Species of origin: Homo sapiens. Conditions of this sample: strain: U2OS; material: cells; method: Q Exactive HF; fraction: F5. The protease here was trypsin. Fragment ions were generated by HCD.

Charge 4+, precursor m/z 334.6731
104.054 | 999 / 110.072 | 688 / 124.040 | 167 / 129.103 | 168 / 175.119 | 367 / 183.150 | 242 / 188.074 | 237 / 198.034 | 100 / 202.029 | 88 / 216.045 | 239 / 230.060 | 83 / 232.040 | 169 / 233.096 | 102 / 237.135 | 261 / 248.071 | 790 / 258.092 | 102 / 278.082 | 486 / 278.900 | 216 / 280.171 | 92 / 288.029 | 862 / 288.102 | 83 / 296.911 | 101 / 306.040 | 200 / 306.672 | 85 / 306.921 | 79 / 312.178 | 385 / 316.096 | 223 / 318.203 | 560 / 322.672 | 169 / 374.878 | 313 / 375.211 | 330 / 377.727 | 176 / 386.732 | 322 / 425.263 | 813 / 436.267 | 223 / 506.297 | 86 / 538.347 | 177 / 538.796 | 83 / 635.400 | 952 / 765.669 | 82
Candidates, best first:
1. M[+15.9949]EGMVHPILHR (favoured)
2. MEGM[+15.9949]VHPILHR (outside chance)
Peak labels, taking the likeliest candidate: 104.054 immonium M; 110.072 immonium H; 175.119 y1; 237.135 VH internal; 312.178 y2; 316.096 b3-H2O; 318.203 y5^2+; 386.732 y6^2+; 425.263 y3; 436.267 y7^2+; 538.347 y4; 635.400 y5